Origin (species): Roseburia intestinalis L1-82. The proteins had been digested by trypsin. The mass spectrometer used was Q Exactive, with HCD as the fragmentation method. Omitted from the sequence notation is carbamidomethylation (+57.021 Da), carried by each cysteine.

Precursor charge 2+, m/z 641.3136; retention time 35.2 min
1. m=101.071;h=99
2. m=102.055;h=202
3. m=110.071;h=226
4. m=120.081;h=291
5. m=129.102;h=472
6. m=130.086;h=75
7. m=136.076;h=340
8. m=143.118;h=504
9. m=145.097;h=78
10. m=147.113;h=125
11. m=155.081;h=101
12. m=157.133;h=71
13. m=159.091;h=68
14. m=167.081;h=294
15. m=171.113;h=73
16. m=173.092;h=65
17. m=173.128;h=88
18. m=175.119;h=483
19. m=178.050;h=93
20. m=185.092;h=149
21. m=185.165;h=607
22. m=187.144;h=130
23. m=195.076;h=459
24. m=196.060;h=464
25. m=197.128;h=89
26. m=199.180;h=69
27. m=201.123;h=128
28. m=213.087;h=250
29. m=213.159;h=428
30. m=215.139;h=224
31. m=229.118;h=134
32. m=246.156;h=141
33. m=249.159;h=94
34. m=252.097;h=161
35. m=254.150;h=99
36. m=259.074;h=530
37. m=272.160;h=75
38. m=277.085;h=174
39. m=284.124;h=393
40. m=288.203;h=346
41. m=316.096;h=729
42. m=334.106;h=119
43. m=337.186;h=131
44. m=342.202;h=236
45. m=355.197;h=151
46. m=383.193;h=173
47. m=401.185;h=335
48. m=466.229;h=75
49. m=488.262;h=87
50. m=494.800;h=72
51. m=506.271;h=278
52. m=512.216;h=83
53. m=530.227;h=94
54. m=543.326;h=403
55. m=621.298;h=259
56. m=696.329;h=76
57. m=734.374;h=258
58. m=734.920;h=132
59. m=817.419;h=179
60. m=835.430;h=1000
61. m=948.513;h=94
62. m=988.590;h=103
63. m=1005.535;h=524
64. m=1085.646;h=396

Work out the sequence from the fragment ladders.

For precursor m/z 641.3136 and charge 2+: neutral mass 1280.613 Da.

Reading the y ions from the C-terminus, with water plus a proton (19.018) as the start:
y1 175.119: +156.101 = R
y2 288.203: +113.084 = L/I
y(n) 506.271: +218.068 = possibly A + M(+15.99), or M + S (order not shown)
y(n) 621.298: +115.027 = D
y(n) 835.430: +214.132 = possibly L/I + T (order not shown)
y(n) 948.513: +113.083 = L/I
y(n) 1005.535: +57.022 = G
Going from the last y ion to the whole peptide (MH+): 276.08 = possibly E + M(+15.99) (order not shown)

b-ion series, N-terminus onward, starting at 1.007 (a proton):
b2 277.085: +276.078 = possibly E + M(+15.99) (order not shown)
b3 334.106: +57.021 = G

Sequence with mass gaps: [276.078 Da]GL[214.132 Da]D[218.068 Da]LR. Each L may be isoleucine.

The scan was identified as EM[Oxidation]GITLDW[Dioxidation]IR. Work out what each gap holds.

276.078 = EM[Oxidation] (calculated 276.078)
214.132 = TL (calculated 214.132)
218.068 = W[Dioxidation] (calculated 218.069)
The whole peptide comes to 1280.607 Da, against 1280.613 measured.

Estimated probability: 90%
Explained peaks: {"175.119": "y1", "288.203": "y2", "506.271": "y3", "621.298": "y4", "835.430": "y6", "948.513": "y7", "1005.535": "y8", "277.085": "b2", "334.106": "b3", "488.262": "y3-H2O", "817.419": "y6-H2O", "213.087": "b2-CH4SO", "259.074": "b2-H2O", "316.096": "b3-H2O", "383.193": "b4-CH4SO", "530.227": "b5-H2O", "102.055": "a1", "254.150": "int. GIT-H2O", "272.160": "int. GIT", "159.091": "imm. W"}